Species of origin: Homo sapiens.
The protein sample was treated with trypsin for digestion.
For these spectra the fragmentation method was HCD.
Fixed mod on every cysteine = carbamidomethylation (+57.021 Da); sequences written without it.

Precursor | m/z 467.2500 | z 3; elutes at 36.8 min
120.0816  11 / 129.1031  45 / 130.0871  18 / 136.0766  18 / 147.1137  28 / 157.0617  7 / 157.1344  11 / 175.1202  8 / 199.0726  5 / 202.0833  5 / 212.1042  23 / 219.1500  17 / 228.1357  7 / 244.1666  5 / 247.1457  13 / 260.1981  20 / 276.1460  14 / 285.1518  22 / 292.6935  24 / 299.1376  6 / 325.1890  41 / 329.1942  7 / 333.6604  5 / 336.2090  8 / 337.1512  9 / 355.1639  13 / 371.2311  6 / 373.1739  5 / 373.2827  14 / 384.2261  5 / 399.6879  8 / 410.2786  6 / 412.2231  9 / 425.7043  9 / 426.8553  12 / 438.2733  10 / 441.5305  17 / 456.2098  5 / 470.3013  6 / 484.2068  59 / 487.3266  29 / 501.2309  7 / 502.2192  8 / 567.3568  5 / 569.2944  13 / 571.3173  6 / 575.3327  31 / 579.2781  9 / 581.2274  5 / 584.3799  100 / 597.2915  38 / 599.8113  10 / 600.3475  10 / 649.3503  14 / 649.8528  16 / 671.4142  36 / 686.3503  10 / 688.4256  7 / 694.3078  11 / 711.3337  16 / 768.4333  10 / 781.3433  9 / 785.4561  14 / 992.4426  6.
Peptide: EDKEINSPNLLK 0.90
Molecular formula: C60H102N16O22 | Calculated monoisotopic mass: 1398.7355 Da | Precursor mass error: -5.2 ppm | Explained intensity: 63% | Backbone bonds with an ion: 9 of 11
Identified fragments:
120.0816  11 "unassigned" / 129.1031  45 "y1-H2O" / 130.0871  18 "y1-NH3" / 136.0766  18 "unassigned" / 147.1137  28 "y1" / 157.0617  7 "unassigned" / 157.1344  11 "unassigned" / 175.1202  8 "unassigned" / 199.0726  5 "unassigned" / 202.0833  5 "int. NS" / 212.1042  23 "int. PN" / 219.1500  17 "unassigned" / 228.1357  7 "int. IN" / 244.1666  5 "y4++" / 247.1457  13 "unassigned" / 260.1981  20 "y2" / 276.1460  14 "unassigned" / 285.1518  22 "unassigned" / 292.6935  24 "y5++" / 299.1376  6 "int. NSP" / 325.1890  41 "int. PNL" / 329.1942  7 "unassigned" / 333.6604  5 "unassigned" / 336.2090  8 "y6++" / 337.1512  9 "unassigned" / 355.1639  13 "b3-H2O" / 371.2311  6 "int. KEI" / 373.1739  5 "b3" / 373.2827  14 "y3" / 384.2261  5 "y7-H2O++" / 399.6879  8 "b7-H2O++" / 410.2786  6 "unassigned" / 412.2231  9 "int. INSP" / 425.7043  9 "unassigned" / 426.8553  12 "unassigned" / 438.2733  10 "int. PNLL" / 441.5305  17 "unassigned" / 456.2098  5 "unassigned" / 470.3013  6 "y4-NH3" / 484.2068  59 "b4-H2O" / 487.3266  29 "y4" / 501.2309  7 "unassigned" / 502.2192  8 "b4" / 567.3568  5 "y5-NH3" / 569.2944  13 "unassigned" / 571.3173  6 "unassigned" / 575.3327  31 "unassigned" / 579.2781  9 "unassigned" / 581.2274  5 "unassigned" / 584.3799  100 "y5" / 597.2915  38 "b5-H2O" / 599.8113  10 "unassigned" / 600.3475  10 "unassigned" / 649.3503  14 "unassigned" / 649.8528  16 "unassigned" / 671.4142  36 "y6" / 686.3503  10 "unassigned" / 688.4256  7 "unassigned" / 694.3078  11 "unassigned" / 711.3337  16 "b6-H2O" / 768.4333  10 "y7-NH3" / 781.3433  9 "unassigned" / 785.4561  14 "y7" / 992.4426  6 "unassigned".